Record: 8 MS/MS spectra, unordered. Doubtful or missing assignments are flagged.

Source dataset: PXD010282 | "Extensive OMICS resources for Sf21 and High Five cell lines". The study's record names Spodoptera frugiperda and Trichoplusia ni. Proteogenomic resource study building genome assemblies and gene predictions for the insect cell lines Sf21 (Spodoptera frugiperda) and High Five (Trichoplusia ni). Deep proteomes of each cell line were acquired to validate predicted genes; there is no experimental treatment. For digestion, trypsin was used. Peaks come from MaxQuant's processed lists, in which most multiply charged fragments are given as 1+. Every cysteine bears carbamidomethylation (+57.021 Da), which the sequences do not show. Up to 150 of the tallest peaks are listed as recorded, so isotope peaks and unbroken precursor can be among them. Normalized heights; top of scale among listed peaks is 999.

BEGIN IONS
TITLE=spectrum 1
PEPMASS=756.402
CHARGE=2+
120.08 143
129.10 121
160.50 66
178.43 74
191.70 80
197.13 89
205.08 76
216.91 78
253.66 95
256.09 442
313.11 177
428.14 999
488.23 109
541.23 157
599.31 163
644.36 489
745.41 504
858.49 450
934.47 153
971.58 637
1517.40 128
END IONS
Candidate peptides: {"SN[-17.0265]AGDIIITPTDALK": "favoured, 70%"}
Explained peaks: y1-H2O = 129.10 | b3 = 256.09 | b4 = 313.11 | b5 = 428.14 | b6 = 541.23 | y6 = 644.36 | y7 = 745.41 | y8 = 858.49 | y9 = 971.58

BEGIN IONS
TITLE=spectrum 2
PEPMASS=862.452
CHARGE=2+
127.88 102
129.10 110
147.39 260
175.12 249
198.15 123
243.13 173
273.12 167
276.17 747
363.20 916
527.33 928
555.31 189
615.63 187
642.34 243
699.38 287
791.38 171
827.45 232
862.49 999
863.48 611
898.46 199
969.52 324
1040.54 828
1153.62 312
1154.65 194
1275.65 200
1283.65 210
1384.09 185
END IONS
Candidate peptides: {"ELEAQLAAAQGN[+0.9840]VGPVR": "secure, 98%"}
Explained peaks: y1 = 175.12 | b2 = 243.13 | y5 = 527.33 | y7 = 699.38 | y8 = 827.45 | y9 = 898.46 | y10 = 969.52 | y11 = 1040.54 | y12 = 1153.62

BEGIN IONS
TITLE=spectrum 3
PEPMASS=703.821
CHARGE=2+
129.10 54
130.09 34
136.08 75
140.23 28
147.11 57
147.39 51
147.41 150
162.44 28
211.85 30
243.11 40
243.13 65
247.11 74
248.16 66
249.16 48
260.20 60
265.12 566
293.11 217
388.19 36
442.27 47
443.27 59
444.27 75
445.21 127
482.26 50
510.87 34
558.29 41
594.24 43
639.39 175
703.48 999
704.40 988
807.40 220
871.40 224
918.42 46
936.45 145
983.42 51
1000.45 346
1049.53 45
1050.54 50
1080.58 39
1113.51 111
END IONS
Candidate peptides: {"EYLENQM[+15.9949]SFTK picked at isotope +1": "secure, 99%"}
Explained peaks: y1-H2O = 129.10 | y1-NH3 = 130.09 | immonium Y = 136.08 | y1 = 147.11 | NQ internal = 243.11 | LE internal = 243.13 | y2 = 248.16 | a2 = 265.12 | b2 = 293.11 | b3-H2O = 388.19 | y4 = 482.26 | y7-CH4SO = 807.40 | y7 = 871.40 | y8-CH4SO = 936.45 | y8-NH3 = 983.42 | y8 = 1000.45 | y9-CH4SO = 1049.53 | y9 = 1113.51

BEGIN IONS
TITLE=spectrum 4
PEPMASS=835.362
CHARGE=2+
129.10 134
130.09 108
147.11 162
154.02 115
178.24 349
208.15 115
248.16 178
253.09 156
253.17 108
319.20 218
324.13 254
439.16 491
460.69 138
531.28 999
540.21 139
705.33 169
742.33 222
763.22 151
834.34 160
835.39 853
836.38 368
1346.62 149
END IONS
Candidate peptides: {"DAHDTFFMSSPN[+0.9840]ATK": "secure, 98%"}
Explained peaks: y1-H2O = 129.10 | y1-NH3 = 130.09 | y1 = 147.11 | y2 = 248.16 | HD internal = 253.09 | y3 = 319.20 | b3 = 324.13 | b4 = 439.16 | y5 = 531.28 | b5 = 540.21 | y13++ = 742.33

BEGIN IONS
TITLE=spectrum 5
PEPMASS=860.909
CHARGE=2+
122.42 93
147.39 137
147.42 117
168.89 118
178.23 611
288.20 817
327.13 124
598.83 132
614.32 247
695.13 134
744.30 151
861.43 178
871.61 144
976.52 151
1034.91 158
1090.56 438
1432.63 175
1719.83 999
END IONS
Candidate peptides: {"FSEEHNFSKPNDLR picked at isotope +1": "probable, 90%"}
Explained peaks: y2 = 288.20 | PND internal = 327.13 | y5 = 614.32 | b6 = 744.30 | y8 = 976.52 | y9 = 1090.56 | b12 = 1432.63

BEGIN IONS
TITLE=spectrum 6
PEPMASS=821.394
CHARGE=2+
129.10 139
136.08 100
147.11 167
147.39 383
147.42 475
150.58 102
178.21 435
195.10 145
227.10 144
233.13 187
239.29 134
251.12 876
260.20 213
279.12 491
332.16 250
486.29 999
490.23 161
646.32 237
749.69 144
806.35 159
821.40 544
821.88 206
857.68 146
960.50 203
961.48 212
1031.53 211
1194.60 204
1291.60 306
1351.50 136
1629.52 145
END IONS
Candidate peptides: {"MFAPYACGSGIPEIK picked at isotope +1": "secure, 99%"}
Explained peaks: y1-H2O = 129.10 | immonium Y = 136.08 | y1 = 147.11 | PE internal = 227.10 | a2 = 251.12 | y2 = 260.20 | b2 = 279.12 | APY internal = 332.16 | y4 = 486.29 | y12++ = 646.32 | y9 = 960.50 | y10 = 1031.53 | y11 = 1194.60

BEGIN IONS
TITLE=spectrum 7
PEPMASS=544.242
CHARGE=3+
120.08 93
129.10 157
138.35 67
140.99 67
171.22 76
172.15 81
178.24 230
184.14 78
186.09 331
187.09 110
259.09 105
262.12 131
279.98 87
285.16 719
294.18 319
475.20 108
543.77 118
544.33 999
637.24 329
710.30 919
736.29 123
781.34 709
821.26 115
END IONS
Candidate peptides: {"NFDMEVLAGDEDFK picked at isotope +1": "probable, 90%"}
Explained peaks: immonium F = 120.08 | y1-H2O = 129.10 | b2 = 262.12 | y2 = 294.18 | b5 = 637.24 | y6 = 710.30 | b6 = 736.29 | y7 = 781.34

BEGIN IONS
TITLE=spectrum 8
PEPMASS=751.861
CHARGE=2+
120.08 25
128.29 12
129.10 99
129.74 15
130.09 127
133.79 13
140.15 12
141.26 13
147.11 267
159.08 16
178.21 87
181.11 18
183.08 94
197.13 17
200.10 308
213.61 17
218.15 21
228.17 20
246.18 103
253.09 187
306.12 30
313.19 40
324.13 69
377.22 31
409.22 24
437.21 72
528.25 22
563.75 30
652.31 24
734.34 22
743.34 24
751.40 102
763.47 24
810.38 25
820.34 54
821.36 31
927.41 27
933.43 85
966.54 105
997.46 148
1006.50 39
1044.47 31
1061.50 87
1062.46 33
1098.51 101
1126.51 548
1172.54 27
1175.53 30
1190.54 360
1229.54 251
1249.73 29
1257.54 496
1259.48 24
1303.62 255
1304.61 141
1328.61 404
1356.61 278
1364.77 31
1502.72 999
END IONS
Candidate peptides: {"AQIEQIYEEMVK + a sodium ion in place of a proton (+21.982 Da) (site open)": "probable, 90%"}
Explained peaks: y1-H2O = 129.10 | y1-NH3 = 130.09 | y1 = 147.11 | b2-NH3 = 183.08 | b2 = 200.10 | y2-H2O = 228.17 | y2 = 246.18 | b3 = 313.19 | y3 = 377.22 | y4 = 528.25 | y10++ = 652.31 | p-NH3++ = 743.34 | y7 = 933.43 | y8-NH3 = 1044.47 | y8 = 1061.50 | a9 = 1098.51 | b9 = 1126.51 | y9-H2O = 1172.54 | y9 = 1190.54 | a10 = 1229.54 | b10 = 1257.54 | y10 = 1303.62 | a11 = 1328.61 | b11 = 1356.61 | p = 1502.72